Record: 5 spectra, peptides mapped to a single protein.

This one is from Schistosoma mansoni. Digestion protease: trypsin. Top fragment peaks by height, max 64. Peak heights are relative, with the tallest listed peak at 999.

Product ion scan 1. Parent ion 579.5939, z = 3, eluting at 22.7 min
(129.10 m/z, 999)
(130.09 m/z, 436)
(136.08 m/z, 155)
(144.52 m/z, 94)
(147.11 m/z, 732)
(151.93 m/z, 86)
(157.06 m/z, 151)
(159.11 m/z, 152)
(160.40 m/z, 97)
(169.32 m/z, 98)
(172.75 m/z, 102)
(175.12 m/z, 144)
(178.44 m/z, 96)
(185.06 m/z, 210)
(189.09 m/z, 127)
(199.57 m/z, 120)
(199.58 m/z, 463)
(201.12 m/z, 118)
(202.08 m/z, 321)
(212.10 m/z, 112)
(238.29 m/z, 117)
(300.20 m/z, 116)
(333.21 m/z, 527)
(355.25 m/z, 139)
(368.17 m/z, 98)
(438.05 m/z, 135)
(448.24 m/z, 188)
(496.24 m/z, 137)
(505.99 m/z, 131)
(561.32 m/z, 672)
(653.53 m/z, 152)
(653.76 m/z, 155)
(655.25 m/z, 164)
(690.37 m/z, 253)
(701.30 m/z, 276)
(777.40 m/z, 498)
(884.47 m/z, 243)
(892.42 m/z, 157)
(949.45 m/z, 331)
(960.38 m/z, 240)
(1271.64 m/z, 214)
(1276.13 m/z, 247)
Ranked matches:
1. SNNRNDSGDSELDSVK (0.99)
Annotated peaks: 129.10 y1-18, 130.09 y1-17, 147.11 y1, 185.06 b2-17, 202.08 b2, 333.21 y3, 448.24 y4, 561.32 y5, 690.37 y6, 701.30 b6, 777.40 y7, 892.42 y8, 949.45 y9, 960.38 b9

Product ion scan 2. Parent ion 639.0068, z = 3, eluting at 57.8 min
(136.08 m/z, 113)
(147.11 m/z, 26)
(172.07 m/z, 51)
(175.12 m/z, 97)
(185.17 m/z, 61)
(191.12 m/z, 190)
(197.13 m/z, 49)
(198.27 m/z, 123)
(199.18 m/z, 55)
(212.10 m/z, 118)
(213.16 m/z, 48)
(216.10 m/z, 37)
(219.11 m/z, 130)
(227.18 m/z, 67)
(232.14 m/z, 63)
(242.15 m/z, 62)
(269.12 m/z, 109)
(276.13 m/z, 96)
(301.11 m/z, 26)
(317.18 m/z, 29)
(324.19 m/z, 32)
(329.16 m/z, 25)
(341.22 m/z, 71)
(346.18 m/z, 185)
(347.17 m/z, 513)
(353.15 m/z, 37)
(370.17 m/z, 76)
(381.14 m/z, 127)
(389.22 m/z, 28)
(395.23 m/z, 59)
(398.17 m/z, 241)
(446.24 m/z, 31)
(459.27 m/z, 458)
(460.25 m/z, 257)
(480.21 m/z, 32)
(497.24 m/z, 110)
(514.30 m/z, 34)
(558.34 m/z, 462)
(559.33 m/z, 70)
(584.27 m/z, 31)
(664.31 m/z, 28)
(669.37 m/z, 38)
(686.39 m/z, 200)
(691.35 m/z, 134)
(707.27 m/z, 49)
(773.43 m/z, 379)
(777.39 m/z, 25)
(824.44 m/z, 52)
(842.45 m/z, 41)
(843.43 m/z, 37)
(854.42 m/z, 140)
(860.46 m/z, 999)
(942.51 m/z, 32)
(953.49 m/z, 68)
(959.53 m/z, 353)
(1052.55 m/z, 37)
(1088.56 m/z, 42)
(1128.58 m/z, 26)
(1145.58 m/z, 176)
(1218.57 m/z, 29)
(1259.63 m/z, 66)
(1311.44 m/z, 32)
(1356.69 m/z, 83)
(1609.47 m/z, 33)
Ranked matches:
1. AFQLVPNGEVSSQVLNGR (0.99)
Annotated peaks: 172.07 NG internal, 175.12 y1, 185.17 LV-28 internal, 191.12 a2, 197.13 VP internal, 212.10 PN internal, 213.16 LV internal, 216.10 SQ internal, 219.11 b2, 232.14 y2, 242.15 QL internal, 269.12 PNG internal, 276.13 FQ internal, 301.11 NGE internal, 329.16 b3-18, 341.22 QLV internal, 346.18 y3, 347.17 b3, 389.22 FQL internal, 398.17 PNGE internal, 459.27 y4, 460.25 b4, 497.24 PNGEV internal, 558.34 y5, 584.27 PNGEVS internal, 669.37 y6-17, 686.39 y6, 773.43 y7, 842.45 y8-18, 843.43 y8-17, 860.46 y8, 942.51 y9-17, 959.53 y9, 1088.56 y10, 1145.58 y11, 1259.63 y12, 1356.69 y13

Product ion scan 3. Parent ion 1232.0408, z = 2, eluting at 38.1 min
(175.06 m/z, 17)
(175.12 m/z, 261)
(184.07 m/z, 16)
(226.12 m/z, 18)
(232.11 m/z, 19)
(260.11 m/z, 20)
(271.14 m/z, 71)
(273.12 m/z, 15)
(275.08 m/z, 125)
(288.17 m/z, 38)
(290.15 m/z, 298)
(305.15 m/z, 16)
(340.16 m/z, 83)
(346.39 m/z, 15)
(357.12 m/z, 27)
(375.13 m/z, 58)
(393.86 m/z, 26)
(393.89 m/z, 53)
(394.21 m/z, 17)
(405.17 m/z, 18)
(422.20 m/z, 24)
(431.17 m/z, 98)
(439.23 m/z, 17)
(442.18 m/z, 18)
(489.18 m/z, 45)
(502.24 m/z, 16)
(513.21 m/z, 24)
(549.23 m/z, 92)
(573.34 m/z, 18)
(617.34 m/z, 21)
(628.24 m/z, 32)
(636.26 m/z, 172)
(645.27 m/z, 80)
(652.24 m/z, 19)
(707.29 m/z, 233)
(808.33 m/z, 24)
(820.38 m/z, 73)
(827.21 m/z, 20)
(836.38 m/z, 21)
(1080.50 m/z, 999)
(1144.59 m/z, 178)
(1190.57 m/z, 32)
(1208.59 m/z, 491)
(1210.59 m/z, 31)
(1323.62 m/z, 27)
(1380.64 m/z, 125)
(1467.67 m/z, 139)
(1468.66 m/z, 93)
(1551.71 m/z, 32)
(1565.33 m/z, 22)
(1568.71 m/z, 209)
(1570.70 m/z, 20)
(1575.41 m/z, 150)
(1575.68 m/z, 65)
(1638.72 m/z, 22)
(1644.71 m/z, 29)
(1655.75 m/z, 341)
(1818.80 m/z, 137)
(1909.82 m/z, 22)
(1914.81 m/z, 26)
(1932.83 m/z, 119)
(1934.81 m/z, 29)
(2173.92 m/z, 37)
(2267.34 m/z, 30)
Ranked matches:
1. GVNC(+57.02)VDYSTSGDKPYLASGSDDR (0.99)
Annotated peaks: 175.12 y1, 232.11 C(+57.02)V-28 internal, 260.11 C(+57.02)V internal, 271.14 b3, 273.12 y2-17, 275.08 NC(+57.02) internal, 290.15 y2, 375.13 C(+57.02)VD internal, 405.17 y3, 431.17 b4, 489.18 NC(+57.02)VD internal, 513.21 b5-17, 549.23 y5, 628.24 b6-17, 636.26 y6, 645.27 b6, 707.29 y7, 808.33 b7, 820.38 y8, 1080.50 y10, 1190.57 y11-18, 1208.59 y11, 1323.62 y12, 1380.64 y13, 1467.67 y14, 1568.71 y15, 1638.72 y16-17, 1655.75 y16, 1818.80 y17, 2173.92 b21

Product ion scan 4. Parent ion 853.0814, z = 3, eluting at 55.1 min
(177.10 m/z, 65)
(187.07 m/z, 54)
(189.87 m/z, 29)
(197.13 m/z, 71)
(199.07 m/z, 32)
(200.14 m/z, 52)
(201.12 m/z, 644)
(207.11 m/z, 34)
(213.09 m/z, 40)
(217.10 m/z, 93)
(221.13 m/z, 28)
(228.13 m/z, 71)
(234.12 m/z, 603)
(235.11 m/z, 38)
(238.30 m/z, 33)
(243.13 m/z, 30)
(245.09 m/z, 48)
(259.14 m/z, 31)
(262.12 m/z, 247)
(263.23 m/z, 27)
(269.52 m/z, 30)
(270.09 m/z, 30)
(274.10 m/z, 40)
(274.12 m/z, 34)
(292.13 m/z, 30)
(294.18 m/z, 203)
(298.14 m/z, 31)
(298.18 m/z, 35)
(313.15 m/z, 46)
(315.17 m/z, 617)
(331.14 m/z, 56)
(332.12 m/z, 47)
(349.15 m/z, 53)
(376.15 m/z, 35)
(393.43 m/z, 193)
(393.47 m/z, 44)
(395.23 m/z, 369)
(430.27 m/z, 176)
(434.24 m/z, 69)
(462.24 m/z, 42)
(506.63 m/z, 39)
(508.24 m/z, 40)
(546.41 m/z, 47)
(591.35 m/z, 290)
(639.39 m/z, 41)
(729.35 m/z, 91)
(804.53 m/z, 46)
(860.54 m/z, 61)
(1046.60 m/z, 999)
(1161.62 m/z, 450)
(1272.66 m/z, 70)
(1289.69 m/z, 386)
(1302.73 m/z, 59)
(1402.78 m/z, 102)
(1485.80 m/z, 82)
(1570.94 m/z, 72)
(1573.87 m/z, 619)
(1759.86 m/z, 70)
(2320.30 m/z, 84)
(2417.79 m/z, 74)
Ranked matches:
1. SLNFSGEGSEM(+15.99)IQDGERLPVTFK (0.99)
Annotated peaks: 187.07 GE internal, 197.13 PV internal, 200.14 LN-28 internal, 201.12 b2, 207.11 FS-28 internal, 217.10 FS-18 internal, 228.13 LN internal, 234.12 NF-28 internal, 235.11 FS internal, 262.12 NF internal, 274.10 SGE internal, 274.12 FSG-18 internal, 292.13 FSG internal, 294.18 y2, 298.14 b3-17, 298.18 PVT internal, 315.17 b3, 331.14 NFS-18 internal, 349.15 NFS internal, 395.23 y3, 434.24 a4, 462.24 b4, 591.35 y5, 860.54 y7, 1046.60 y9, 1161.62 y10, 1272.66 y11-17, 1289.69 y11, 1402.78 y12, 1485.80 y13-64

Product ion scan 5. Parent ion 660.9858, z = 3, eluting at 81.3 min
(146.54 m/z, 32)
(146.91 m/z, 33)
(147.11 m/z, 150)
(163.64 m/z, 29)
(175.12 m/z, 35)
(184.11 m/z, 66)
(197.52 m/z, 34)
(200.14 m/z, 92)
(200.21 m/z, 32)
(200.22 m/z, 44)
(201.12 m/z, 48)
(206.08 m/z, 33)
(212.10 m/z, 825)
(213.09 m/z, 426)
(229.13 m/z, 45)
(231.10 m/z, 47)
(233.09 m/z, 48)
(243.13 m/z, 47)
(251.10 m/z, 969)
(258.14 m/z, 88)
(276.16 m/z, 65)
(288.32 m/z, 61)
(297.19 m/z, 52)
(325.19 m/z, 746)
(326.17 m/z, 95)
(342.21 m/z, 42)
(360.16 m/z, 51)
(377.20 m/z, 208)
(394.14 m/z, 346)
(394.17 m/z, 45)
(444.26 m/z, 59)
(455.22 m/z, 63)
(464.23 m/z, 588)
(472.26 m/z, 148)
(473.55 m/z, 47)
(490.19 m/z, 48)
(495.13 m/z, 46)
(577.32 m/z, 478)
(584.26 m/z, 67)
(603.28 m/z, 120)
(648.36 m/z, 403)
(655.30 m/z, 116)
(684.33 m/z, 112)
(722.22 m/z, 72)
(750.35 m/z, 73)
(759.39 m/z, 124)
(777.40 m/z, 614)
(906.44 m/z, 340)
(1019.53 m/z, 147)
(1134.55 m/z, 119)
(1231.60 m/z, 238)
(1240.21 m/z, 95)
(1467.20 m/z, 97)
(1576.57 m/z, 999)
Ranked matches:
1. DYPNLFPDLEEALSTEK (0.98)
Annotated peaks: 147.11 y1, 184.11 PN-28 internal, 201.12 LS internal, 212.10 PN internal, 213.09 PD internal, 231.10 TE internal, 243.13 LE internal, 251.10 a2, 258.14 y2-18, 276.16 y2, 325.19 PNL internal, 326.17 PDL internal, 360.16 FPD internal, 377.20 y3, 464.23 y4, 472.26 PNLF internal, 490.19 b4, 577.32 y5, 584.26 PDLEE internal, 603.28 b5, 648.36 y6, 684.33 PNLFPD internal, 759.39 y7-18, 777.40 y7, 906.44 y8, 1019.53 y9, 1134.55 y10, 1231.60 y11

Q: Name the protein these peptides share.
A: Beta'-coat protein (A0A3Q0KCM5).

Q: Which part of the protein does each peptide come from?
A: GVNCVDYSTSGDKPYLASGSDDR (187-209), SLNFSGEGSEMIQDGERLPVTFK (329-351), AFQLVPNGEVSSQVLNGR (522-539), DYPNLFPDLEEALSTEK (810-826), SNNRNDSGDSELDSVK (918-933).

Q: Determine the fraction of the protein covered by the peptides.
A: A total of 97 of 1023 residues (9%).